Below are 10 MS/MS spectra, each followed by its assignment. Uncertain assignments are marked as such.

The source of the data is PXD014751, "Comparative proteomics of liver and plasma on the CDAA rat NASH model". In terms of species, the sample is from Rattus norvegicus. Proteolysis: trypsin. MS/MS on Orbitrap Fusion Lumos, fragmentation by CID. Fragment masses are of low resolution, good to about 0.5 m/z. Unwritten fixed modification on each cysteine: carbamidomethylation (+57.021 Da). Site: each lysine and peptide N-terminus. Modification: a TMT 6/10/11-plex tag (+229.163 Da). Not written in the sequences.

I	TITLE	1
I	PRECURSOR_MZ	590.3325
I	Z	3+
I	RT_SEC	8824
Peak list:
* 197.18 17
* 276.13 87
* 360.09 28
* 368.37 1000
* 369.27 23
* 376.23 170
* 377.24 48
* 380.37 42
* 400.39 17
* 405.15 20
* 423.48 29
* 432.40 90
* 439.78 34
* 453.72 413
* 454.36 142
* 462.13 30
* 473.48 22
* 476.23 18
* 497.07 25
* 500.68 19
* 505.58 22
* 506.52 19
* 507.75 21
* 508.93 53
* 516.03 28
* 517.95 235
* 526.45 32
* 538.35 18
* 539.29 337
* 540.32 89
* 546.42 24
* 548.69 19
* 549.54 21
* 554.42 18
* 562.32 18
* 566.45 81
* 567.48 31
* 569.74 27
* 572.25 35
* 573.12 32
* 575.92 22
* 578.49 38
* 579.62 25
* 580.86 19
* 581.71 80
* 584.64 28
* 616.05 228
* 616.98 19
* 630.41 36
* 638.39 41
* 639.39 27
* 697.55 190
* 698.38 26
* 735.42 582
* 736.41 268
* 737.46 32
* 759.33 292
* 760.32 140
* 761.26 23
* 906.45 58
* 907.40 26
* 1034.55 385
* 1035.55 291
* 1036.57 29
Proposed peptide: unassigned

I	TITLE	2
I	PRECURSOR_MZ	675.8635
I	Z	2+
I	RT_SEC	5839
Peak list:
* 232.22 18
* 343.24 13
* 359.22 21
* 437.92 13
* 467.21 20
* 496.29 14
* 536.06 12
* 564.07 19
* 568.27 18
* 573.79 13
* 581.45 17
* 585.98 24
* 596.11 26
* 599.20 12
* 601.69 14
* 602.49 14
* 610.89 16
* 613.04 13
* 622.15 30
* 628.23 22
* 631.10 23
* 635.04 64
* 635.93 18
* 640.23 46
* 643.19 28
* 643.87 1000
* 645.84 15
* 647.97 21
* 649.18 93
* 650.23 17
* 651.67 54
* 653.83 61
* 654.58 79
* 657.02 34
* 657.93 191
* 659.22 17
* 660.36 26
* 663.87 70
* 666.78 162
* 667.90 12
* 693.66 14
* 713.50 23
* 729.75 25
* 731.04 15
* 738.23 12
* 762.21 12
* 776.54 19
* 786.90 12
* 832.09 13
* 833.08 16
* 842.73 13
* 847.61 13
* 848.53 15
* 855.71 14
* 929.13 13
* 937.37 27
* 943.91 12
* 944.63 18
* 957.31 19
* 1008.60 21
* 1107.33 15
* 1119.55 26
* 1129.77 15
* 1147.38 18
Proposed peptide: unknown

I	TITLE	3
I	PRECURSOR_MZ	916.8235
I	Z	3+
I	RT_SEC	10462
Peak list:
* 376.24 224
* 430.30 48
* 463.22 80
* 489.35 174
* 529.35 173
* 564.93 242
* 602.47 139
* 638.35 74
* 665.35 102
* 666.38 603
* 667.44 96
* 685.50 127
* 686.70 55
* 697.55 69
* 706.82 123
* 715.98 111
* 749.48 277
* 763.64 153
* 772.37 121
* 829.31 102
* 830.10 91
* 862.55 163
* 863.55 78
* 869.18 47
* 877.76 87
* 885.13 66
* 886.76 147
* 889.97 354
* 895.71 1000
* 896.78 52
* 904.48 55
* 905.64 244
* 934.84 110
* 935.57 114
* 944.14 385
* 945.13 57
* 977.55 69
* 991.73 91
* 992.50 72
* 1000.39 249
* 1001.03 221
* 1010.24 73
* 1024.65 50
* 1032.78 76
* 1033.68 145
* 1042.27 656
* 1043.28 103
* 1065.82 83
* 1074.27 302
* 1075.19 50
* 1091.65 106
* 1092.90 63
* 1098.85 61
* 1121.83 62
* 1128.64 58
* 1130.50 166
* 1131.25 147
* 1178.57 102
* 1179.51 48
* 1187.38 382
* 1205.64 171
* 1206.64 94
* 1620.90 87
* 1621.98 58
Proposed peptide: unassigned

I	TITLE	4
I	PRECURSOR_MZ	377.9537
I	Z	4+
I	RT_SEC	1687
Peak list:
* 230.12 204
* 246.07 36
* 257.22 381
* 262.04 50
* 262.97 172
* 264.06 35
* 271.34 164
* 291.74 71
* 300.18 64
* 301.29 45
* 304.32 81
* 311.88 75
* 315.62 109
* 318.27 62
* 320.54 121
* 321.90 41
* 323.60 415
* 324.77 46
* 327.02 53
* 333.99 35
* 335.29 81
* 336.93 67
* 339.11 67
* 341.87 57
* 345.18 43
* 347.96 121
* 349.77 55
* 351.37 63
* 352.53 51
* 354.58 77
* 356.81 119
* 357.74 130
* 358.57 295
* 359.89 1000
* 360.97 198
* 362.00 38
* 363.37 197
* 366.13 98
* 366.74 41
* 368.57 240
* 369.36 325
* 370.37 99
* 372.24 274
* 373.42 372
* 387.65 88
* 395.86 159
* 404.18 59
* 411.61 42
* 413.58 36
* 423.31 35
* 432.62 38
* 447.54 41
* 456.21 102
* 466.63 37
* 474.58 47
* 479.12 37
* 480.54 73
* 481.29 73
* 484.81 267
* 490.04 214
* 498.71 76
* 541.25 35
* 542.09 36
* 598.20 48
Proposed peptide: SSHGHSSSHK
Confidence in the match: 55%
Lower-ranked matches: something unlisted - 45%
Assigned peaks:
257.22  y2++
271.34  b3++
323.60  y7+++
368.57  b5++
369.36  y8+++
373.42  prec-H2O++++
387.65  y5++
404.18  b2
456.21  y6++
484.81  y7++
541.25  b3

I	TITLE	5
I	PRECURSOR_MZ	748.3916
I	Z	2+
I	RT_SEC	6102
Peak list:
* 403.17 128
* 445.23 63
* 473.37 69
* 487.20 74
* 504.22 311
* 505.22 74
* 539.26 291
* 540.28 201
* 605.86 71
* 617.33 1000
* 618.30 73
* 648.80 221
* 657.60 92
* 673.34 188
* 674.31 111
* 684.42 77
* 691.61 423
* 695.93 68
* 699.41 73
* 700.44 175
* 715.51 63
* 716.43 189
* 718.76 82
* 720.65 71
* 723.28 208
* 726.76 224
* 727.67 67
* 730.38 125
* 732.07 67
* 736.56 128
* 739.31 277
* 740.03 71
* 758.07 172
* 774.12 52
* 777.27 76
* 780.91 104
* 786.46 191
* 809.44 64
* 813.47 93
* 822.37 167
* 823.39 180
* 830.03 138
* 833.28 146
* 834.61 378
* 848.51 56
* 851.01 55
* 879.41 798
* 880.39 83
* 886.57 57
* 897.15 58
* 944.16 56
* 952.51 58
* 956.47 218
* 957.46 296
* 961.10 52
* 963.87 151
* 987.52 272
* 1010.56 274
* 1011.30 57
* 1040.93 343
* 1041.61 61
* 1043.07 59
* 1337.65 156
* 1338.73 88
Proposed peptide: SQGDFDPGSK
Confidence in the match: 25%
Lower-ranked matches: something unlisted - 75%
Assigned peaks:
617.33  y4 or b4
715.51  y5-NH3
739.31  prec-H2O++
879.41  y6
880.39  y6 13C

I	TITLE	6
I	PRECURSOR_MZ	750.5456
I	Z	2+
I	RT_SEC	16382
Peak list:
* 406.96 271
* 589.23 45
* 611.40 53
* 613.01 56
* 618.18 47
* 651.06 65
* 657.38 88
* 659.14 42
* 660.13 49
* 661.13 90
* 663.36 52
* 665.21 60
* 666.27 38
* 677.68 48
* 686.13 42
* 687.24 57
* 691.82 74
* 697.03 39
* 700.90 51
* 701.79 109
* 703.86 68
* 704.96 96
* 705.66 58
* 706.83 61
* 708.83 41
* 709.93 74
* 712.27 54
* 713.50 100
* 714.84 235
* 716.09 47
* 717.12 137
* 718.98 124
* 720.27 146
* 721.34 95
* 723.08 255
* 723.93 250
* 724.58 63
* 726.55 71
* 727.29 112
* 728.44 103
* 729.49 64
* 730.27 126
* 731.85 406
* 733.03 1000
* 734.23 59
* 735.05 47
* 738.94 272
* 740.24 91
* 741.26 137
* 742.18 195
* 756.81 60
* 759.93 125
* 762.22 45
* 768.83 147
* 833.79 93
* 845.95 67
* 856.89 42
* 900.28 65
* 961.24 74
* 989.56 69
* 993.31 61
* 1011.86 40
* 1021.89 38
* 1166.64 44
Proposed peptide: no reliable match

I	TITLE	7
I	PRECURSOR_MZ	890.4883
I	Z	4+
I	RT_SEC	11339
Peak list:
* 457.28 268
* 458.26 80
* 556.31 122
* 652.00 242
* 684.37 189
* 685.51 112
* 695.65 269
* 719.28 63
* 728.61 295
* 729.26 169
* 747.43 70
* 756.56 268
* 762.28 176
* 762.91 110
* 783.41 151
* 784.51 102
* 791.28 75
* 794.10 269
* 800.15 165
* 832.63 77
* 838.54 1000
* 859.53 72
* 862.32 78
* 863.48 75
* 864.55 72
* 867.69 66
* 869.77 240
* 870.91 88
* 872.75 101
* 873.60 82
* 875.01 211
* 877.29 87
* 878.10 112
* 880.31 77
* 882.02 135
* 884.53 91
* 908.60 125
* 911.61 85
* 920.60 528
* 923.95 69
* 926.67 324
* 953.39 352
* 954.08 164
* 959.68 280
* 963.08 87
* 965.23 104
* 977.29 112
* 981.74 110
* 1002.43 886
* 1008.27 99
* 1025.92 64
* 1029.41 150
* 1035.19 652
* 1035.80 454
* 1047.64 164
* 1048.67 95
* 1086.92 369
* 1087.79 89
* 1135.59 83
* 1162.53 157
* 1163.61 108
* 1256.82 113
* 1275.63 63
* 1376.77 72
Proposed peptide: DITTSVLTVNNKAHMVTLDYTVQVPGAGR
Confidence in the match: 99%
Modified residues: only the fixed ones; Explained intensity: 45%; Protein match: Glycine N-methyltransferase (Gnmt, P13255); Residues: 202-230
Assigned peaks:
457.28  y5
556.31  y6
652.00  b14+++
684.37  y7
695.65  b15+++
728.61  b16+++
747.43  b5
762.28  b17+++
762.91  y19+++
783.41  y8
838.54  b19+++
872.75  y16++
884.53  y9
959.68  b7
977.29  b14++
1035.19  b24+++
1047.64  y10
1048.67  y10 13C
1086.92  y18++
1162.53  y11
1163.61  y11 13C
1256.82  b19++
1275.63  y12
1376.77  y13

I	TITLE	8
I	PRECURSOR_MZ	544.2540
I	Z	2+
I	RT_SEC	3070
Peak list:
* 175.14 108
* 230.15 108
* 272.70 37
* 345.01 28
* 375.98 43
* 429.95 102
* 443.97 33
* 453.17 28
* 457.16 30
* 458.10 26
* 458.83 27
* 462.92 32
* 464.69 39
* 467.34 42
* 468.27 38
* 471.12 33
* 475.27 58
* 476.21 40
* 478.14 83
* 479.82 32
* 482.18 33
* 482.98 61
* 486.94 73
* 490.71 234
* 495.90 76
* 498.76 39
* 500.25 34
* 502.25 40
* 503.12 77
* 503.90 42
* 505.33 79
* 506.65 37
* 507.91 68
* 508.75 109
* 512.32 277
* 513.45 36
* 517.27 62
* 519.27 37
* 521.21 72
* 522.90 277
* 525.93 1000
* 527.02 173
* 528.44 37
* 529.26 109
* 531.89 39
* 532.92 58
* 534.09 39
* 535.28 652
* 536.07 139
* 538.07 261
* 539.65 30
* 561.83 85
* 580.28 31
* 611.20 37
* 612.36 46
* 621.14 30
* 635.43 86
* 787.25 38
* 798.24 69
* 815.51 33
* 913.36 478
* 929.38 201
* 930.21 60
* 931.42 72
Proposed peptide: no reliable match

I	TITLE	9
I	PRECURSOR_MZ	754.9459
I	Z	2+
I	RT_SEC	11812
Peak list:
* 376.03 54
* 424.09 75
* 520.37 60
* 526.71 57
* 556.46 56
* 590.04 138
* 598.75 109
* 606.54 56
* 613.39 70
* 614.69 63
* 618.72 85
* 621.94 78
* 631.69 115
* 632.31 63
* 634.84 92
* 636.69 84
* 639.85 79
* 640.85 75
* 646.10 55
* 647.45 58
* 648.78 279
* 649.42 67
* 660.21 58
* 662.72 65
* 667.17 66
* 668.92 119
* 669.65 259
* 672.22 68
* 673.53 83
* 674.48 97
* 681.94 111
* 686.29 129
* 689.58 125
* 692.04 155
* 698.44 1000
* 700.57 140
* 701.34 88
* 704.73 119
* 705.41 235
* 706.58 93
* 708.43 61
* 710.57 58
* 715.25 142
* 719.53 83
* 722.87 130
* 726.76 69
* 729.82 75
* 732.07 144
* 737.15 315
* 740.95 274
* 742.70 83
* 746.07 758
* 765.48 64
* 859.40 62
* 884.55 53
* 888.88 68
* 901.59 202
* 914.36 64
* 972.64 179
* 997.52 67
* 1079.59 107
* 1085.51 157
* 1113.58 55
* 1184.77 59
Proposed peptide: no peptide assigned

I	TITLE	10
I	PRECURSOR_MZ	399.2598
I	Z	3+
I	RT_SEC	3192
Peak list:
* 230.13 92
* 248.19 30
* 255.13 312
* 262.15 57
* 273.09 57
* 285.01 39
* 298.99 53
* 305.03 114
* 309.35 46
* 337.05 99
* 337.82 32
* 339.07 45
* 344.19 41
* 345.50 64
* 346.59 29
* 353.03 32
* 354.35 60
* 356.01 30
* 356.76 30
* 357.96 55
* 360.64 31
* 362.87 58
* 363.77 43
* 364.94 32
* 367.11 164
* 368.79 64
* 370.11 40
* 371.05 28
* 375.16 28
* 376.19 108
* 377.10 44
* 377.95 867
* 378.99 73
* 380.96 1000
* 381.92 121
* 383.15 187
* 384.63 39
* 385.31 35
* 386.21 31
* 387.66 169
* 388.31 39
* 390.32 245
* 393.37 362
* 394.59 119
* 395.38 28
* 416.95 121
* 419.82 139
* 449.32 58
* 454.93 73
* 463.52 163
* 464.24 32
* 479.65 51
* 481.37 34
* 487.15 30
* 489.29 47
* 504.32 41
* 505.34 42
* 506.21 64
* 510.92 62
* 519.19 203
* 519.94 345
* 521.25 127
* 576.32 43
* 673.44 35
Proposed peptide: unassigned